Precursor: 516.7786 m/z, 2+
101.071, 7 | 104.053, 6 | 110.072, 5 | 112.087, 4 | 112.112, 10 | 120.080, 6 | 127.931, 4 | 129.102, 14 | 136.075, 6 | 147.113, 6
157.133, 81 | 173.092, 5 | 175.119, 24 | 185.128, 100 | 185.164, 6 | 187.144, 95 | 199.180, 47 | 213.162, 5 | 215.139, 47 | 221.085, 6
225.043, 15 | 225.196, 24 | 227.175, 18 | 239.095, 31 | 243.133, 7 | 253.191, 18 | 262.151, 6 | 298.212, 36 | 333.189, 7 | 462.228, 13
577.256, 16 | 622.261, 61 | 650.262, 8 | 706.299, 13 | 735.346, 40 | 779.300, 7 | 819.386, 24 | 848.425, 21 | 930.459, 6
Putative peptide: ALLIC(+57.02)EASR (prob. 99%)
PTMs: carbamidomethylation on C5 | Formula: C43H77N13O14S | Error: -0.7 ppm | Share of listed intensity explained: 54% | Bonds covered: 7 of 8 | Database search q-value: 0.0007 | Source protein: Replication factor C subunit 3 (rfc3.L, Q4QQP4) | Protein positions: 226-234 | Protein's organism: Xenopus laevis | Measured neutral mass: 1031.543 Da | Stretches of unproven order: A1-L2
Peak annotations: 185.128 b2, 157.133 a2, 622.261 y5, 199.180 int LL-28, 735.346 y6, 298.212 b3, 175.119 y1, 848.425 y7, 227.175 int LL, 462.228 y4, 333.189 y3, 262.151 y2, 112.087 imm(R-17)

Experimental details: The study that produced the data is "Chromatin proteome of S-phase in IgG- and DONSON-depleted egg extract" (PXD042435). The sample analysed here came from Xenopus laevis. The sample: material: egg extract replicating chromatin; fraction: band 09. Proteolysis was carried out with trypsin. MS/MS acquired on Orbitrap Fusion Lumos.